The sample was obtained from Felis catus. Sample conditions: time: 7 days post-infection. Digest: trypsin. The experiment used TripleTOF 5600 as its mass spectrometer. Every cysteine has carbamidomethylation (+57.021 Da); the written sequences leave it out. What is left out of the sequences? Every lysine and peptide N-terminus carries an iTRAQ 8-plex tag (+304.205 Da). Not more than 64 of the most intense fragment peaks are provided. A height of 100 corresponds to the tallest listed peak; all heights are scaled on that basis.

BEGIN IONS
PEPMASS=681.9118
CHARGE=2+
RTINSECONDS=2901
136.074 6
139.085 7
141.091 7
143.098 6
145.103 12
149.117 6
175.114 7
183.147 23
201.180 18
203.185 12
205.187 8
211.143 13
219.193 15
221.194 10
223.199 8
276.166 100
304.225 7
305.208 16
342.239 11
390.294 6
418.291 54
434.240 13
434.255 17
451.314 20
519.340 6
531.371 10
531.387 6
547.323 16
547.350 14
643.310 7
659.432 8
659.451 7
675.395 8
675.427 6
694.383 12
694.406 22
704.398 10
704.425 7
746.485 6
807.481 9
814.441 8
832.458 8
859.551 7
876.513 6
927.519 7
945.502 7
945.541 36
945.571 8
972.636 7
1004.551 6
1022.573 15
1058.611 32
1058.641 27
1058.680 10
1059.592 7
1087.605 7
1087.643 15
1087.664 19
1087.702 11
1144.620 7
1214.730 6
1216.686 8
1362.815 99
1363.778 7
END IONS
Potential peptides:
1. LLQSLLDTR (prob. 0.99)
PTMs: only the fixed ones; Molecular formula: C53[13C]7H107N16[15N]O18; Monoisotopic mass: 1361.8185 Da; Precursor mass error: -6.9 ppm; Explained intensity: 41%; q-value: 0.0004; From protein: FLII actin remodeling protein (FLII, A0ABI8AFV7); Position in protein: 740-748; Order not fixed by the main ion series: T8-R9
Ions assigned: 276.166 [y_2] | 390.294 [a_1] | 418.291 [b_1] | 531.387 [b_2] | 659.432 [b_3] | 704.398 [y_6] | 746.485 [b_4] | 814.441 [y_7-H2O] | 832.458 [y_7] | 859.551 [b_5] | 927.519 [y_8-H2O] | 945.541 [y_8] | 972.636 [b_6] | 1087.664 [b_7] | 1362.815 [parent]